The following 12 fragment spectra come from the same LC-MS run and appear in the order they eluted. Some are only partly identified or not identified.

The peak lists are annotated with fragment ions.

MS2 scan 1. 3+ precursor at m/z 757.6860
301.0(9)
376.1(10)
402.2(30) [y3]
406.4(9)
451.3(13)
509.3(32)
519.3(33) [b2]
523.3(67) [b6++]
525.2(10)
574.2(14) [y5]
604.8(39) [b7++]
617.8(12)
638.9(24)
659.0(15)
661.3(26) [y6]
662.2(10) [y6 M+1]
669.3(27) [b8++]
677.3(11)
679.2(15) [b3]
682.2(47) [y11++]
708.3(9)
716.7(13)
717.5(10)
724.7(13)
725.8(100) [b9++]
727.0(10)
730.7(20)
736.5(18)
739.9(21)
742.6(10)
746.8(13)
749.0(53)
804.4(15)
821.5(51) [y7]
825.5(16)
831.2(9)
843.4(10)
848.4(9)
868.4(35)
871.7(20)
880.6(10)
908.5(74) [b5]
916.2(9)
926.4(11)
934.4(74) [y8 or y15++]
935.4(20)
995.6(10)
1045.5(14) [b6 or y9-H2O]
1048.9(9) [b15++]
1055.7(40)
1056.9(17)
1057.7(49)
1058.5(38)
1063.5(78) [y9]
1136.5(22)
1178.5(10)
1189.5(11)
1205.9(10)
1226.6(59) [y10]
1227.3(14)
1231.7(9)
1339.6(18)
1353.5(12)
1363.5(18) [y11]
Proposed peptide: (tmtpro)-VDC(cam)TQHYELC(cam)SGN(deam)QVR, secure
Matched intensity: 51%

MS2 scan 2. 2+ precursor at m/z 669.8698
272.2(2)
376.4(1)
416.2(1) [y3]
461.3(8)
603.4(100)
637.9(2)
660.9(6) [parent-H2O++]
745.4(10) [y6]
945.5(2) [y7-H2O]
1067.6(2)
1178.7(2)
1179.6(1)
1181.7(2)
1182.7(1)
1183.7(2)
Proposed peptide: (tmtpro)-AW(diox)TVEQLR, uncertain

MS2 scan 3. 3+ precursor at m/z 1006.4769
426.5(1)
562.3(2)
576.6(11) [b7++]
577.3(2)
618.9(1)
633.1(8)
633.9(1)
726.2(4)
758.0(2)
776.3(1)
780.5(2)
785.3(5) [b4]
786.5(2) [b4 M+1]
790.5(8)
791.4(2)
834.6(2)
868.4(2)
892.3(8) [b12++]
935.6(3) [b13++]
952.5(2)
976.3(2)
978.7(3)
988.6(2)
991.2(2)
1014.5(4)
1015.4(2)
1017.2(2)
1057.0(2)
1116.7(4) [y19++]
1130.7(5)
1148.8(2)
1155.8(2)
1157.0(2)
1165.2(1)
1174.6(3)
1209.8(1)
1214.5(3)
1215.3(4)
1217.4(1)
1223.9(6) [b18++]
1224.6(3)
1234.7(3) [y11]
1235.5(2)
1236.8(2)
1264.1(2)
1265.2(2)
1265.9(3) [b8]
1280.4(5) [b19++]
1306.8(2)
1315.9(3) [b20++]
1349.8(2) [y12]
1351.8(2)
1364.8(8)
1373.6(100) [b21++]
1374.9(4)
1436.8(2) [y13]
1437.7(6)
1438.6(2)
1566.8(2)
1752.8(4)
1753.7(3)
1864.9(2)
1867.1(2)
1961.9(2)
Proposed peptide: (tmtpro)-HNNDTQ(deam)HIWESDSNEFSVIADPR as its M+1 isotope, uncertain; else (tmtpro)-HNNDTQHIWESDSN(deam)EFSVIADPR as its M+1 isotope, outside chance; else (tmtpro)-HN(deam)NDTQHIWESDSNEFSVIADPR as its M+1 isotope, outside chance; else (tmtpro)-HNN(deam)DTQHIWESDSNEFSVIADPR as its M+1 isotope, outside chance

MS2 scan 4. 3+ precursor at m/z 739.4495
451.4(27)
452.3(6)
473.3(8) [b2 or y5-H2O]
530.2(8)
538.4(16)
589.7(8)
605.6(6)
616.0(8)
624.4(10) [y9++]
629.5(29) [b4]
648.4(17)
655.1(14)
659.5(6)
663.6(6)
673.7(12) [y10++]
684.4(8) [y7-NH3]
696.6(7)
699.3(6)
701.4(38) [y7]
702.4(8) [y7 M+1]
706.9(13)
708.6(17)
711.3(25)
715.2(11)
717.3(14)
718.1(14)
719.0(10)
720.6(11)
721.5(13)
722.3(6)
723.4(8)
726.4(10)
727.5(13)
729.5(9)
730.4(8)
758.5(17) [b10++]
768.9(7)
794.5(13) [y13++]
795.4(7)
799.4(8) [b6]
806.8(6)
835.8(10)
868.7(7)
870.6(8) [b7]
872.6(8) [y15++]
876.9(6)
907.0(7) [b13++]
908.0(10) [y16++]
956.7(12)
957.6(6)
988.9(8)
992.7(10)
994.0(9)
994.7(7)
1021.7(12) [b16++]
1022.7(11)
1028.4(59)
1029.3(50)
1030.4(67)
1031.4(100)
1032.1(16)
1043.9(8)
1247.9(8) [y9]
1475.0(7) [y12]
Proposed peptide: (tmtpro)-PAGVLGAVNK(tmtpro)PLSATGR, secure
Matched intensity: 23%

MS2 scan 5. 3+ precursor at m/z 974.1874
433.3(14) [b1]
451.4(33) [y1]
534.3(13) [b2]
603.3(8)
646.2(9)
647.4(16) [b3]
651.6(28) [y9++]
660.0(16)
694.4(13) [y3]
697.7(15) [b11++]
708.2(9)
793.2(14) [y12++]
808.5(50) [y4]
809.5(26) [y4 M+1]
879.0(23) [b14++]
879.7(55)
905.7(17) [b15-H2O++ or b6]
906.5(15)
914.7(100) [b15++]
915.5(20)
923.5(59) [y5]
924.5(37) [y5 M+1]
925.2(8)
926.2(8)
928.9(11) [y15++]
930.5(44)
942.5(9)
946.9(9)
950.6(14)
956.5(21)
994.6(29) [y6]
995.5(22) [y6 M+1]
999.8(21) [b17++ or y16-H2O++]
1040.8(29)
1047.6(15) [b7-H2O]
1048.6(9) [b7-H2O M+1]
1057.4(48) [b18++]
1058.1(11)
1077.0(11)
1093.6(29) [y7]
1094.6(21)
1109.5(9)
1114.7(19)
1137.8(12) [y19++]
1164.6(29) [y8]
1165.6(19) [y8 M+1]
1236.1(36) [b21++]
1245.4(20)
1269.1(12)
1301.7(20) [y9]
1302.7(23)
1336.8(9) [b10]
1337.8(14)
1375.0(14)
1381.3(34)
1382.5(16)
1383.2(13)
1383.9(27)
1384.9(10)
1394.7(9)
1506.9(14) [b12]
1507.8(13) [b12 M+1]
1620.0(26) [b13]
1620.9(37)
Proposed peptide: (tmtpro)-QTIGNSC(cam)GTIGLIHAVAN(deam)NQDK(tmtpro), favoured; else (tmtpro)-QTIGNSC(cam)GTIGLIHAVANN(deam)QDK(tmtpro), outside chance
These differ only in where the modification sits.

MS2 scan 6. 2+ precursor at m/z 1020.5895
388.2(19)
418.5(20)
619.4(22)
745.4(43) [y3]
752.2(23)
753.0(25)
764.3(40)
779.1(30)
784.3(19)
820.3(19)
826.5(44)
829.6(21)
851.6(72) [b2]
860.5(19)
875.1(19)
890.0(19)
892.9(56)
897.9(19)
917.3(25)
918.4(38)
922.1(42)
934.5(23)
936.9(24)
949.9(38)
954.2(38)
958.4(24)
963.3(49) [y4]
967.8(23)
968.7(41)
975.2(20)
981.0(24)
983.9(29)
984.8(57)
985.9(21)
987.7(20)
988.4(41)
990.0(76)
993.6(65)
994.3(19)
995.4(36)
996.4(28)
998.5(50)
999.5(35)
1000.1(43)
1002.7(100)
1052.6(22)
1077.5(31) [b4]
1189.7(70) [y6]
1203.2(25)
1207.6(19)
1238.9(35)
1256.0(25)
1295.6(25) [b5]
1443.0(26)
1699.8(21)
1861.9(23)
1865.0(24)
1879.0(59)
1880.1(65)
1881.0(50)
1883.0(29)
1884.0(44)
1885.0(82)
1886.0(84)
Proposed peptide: (tmtpro)-NK(tmtpro)PEW(diox)FFK(tmtpro), uncertain

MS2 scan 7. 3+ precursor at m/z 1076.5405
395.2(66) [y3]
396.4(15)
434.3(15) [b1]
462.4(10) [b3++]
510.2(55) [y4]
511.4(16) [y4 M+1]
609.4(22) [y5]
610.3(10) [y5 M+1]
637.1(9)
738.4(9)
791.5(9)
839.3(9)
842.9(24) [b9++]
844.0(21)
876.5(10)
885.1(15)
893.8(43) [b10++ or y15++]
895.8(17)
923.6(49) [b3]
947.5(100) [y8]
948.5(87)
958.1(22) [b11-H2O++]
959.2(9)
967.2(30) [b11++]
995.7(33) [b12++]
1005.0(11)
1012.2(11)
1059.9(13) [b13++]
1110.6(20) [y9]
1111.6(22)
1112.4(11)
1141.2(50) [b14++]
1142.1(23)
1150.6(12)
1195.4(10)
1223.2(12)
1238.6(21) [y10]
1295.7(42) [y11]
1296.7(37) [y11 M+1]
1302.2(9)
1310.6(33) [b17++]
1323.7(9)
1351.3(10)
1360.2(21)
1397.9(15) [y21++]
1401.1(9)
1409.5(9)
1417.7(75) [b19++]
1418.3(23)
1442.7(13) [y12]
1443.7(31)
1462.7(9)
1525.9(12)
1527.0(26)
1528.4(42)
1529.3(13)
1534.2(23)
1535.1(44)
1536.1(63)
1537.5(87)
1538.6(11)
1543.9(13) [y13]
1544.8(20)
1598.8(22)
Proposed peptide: (tmtpro)-EGK(tmtpro)PFC(cam)NNETFGQYPLQVN(deam)GYR, secure
Matched intensity: 50%

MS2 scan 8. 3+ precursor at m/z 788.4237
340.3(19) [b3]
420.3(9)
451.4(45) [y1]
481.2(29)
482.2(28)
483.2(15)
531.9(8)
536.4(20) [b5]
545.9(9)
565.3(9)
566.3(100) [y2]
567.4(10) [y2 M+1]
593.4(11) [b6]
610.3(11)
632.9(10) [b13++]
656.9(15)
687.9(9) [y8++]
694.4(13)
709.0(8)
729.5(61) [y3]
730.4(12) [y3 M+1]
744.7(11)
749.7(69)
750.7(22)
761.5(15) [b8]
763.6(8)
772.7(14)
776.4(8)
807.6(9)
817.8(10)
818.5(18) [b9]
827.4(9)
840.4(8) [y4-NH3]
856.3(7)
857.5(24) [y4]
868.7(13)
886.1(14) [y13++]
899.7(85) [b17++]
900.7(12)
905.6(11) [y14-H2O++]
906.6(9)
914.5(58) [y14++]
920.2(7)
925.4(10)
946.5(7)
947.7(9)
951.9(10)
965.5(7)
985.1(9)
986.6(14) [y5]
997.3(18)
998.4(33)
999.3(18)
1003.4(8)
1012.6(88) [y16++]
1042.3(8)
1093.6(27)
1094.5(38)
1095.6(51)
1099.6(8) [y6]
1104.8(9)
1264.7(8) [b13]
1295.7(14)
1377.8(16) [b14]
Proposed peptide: LILPVGPAGGNQM(ox)LEQYDK(tmtpro), secure
Matched intensity: 51%

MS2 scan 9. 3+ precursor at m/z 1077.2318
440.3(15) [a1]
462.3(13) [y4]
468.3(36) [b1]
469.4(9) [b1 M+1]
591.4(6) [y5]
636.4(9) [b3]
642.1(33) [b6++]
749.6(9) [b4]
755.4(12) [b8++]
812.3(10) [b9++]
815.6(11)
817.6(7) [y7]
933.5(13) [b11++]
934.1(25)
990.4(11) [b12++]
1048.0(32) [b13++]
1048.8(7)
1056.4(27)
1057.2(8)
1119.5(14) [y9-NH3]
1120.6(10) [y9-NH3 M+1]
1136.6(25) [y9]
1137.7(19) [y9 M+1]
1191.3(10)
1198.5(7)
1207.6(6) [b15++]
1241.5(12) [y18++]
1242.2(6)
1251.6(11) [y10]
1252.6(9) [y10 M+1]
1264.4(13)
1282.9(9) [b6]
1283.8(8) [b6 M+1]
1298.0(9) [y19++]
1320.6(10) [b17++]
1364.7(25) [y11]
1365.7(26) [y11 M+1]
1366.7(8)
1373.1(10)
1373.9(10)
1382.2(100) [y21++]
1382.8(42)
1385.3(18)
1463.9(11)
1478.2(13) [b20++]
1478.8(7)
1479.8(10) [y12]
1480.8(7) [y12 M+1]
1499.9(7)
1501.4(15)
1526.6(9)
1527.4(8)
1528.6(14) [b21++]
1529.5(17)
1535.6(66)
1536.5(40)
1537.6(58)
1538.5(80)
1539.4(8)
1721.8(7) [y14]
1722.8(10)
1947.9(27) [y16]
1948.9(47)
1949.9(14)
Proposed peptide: (tmtpro)-YPALTK(tmtpro)PENQDIDW(diox)TLLEGETR, probable
Matched intensity: 49%

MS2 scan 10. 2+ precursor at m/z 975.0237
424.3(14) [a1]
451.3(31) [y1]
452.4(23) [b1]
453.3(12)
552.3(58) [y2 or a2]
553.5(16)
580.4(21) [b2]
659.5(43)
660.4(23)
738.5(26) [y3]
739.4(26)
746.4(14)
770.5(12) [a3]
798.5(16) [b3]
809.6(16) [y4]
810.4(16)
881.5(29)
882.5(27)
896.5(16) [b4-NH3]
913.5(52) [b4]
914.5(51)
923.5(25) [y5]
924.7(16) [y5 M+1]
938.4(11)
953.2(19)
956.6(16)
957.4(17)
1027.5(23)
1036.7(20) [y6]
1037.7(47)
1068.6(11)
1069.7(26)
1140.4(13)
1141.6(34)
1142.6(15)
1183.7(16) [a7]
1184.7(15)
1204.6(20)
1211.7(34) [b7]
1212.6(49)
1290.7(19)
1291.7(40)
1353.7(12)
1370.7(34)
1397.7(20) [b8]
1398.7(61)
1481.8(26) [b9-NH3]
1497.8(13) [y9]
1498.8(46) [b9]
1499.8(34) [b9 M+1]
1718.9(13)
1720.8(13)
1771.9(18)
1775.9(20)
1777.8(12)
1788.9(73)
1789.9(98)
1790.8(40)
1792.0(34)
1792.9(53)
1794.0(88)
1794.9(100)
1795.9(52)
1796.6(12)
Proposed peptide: (tmtpro)-FQW(diox)DLNAWTK(tmtpro), probable
Matched intensity: 28%

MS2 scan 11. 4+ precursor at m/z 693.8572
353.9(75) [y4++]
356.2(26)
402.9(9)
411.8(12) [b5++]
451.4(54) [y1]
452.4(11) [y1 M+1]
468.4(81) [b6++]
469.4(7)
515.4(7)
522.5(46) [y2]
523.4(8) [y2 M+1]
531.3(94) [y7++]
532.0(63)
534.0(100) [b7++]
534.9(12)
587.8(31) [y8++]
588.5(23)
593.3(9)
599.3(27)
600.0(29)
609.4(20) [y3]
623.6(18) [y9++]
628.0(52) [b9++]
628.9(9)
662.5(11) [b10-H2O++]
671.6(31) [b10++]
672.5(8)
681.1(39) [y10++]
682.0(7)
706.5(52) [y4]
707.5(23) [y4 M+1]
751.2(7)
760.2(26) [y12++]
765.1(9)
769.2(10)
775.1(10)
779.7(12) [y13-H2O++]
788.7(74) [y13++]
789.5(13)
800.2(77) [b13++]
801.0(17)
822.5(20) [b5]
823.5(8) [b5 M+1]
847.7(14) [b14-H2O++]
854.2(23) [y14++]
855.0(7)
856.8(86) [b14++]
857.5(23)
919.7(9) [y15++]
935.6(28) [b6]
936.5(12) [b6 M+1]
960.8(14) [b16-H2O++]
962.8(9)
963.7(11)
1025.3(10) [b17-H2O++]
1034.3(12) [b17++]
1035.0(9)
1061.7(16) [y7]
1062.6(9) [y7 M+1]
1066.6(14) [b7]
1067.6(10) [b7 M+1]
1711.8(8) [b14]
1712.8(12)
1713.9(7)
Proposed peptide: (tmtpro)-N(deam)GMTLLMMGSADALPEEPSAK(tmtpro), probable
Matched intensity: 77%

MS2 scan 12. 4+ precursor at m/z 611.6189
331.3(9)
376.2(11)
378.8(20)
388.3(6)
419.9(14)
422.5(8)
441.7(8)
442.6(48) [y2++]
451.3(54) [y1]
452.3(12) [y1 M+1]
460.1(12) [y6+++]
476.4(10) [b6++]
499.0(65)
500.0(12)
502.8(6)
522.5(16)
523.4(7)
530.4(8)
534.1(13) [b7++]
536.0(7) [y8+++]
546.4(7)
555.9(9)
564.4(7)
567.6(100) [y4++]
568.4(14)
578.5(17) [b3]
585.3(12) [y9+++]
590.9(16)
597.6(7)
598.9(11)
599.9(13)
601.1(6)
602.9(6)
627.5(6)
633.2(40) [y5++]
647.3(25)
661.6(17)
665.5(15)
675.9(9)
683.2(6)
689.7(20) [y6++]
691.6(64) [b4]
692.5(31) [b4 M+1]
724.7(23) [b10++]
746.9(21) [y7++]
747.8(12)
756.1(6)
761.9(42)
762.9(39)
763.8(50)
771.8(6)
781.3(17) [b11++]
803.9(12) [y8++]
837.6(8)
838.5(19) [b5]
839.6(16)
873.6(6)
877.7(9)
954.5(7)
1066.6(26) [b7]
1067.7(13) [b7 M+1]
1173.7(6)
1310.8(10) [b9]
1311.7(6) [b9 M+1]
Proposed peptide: (tmtpro)-DTGIFLDLMHLK(tmtpro)K(tmtpro), secure
Matched intensity: 51%

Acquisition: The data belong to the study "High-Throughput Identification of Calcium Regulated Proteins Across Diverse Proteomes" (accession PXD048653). Source organism: Homo sapiens. HEK293T lysate mixed with EGTA, CaCl2, MgCl2 or both, heated 42-62 °C, soluble fraction collected; reduced, alkylated, SP3 cleanup, LysC/trypsin digestion, TMTpro labelling, fractionation; Orbitrap Eclipse LC-MS/MS. Recorded for this sample: strain: HEK293T; material: cell lysate, soluble fraction after heating; treatment: thermal gradient 42-62 °C (PISA); fraction: 3. The proteins were cleaved with trypsin. Note that the data were acquired on Orbitrap Eclipse with CID fragmentation. MS2 resolution: low (0.5 m/z tolerance).